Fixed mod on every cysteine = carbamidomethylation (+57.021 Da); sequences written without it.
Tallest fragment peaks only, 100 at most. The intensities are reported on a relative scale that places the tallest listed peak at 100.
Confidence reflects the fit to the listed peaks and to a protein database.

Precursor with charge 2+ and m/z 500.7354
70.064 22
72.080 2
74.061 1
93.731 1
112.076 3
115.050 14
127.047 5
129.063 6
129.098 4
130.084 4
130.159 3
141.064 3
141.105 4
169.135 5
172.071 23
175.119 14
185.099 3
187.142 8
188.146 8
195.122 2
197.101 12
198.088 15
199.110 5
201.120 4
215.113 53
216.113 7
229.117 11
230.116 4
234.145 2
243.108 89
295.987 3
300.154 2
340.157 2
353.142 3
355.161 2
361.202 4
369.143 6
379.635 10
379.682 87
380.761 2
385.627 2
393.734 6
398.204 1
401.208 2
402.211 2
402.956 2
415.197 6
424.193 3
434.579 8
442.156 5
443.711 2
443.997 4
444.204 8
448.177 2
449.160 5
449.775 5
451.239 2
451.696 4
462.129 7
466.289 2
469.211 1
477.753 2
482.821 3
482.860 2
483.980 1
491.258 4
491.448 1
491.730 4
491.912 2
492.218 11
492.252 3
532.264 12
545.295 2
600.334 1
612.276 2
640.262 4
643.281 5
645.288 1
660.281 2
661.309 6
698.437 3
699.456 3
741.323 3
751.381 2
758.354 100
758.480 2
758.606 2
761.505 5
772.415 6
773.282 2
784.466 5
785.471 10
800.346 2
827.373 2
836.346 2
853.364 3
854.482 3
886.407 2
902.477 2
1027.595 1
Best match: GGGAPEGNWR [secure, 99%]
Elemental formula: C42H61N15O14
Calculated mass: 999.4522 Da
Mass error: +4.0 ppm
Share of listed intensity explained: 61%
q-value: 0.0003
Protein match: Glycine-rich RNA-binding protein 7 (L484_018550, W9QGZ6)
Order not shown by the fragments: G7-N8
Assigned peaks:
immonium P 70.06
b2 115.05
b3 172.07
y1 175.12
a4 215.11
b4 243.11
b5 340.16
internal GAPE 355.16
y2 361.20
y6 2+ 379.68
y7 2+ 415.20
y8 2+ 443.71
b6 469.21
prec-H2O 2+ 491.73
prec-NH3 2+ 492.22
y4 532.26
a8 612.28
b8 640.26
y5 661.31
y6-NH3 741.32
y6 758.35
y8 886.41

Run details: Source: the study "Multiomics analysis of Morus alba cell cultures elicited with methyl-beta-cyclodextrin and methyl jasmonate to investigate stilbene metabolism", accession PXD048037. The analysed material came from Morus alba. The sample: material: suspension culture cells; extract: total protein, phenol extraction, tryptic digest. Digestion: trypsin. Setup: 6550 iFunnel Q-TOF LC/MS, CID.